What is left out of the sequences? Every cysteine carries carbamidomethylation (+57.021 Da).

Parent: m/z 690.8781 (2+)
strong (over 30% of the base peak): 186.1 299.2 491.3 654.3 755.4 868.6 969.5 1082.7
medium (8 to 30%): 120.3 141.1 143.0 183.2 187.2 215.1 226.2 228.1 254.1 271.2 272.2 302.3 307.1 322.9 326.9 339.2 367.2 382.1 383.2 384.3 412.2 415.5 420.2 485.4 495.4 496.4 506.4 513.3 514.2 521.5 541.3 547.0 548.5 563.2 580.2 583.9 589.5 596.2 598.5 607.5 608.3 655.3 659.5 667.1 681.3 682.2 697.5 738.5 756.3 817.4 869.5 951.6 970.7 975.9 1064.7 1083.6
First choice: GGALLTLTYAGSTR
Certainty: very strong, 99%
Close rivals: none close
Mods: none
Formula: C60H101N17O20
Calculated mass: 1379.7409 Da
Mass error: +0.6 ppm
Backbone bonds with an ion: 8 of 13
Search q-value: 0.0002
Organism: Methylorubrum extorquens
Peak assignments: 186.1: b(3), 271.2: a(4), 299.2: b(4), 384.3: a(5), 412.2: b(5), 420.2: y(4), 485.4: y(9)^2+ or a(6), 491.3: y(5), 495.4: b(6)-H2O, 513.3: b(6), 608.3: b(7)-H2O, 654.3: y(6), 655.3: y(6) isotope, 755.4: y(7), 756.3: y(7) isotope, 868.6: y(8), 869.5: y(8) isotope, 969.5: y(9), 970.7: y(9) isotope, 1082.7: y(10), 1083.6: y(10) isotope

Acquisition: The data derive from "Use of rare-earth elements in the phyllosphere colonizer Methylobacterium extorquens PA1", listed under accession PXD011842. The sample was taken from Methylorubrum extorquens PA1. Sample details: strain: PA1; material: bacterial cells. Cleaved with trypsin. Precursors were fragmented using HCD; instrument: Orbitrap Fusion. The fragment scans are low resolution (about ±0.5 m/z).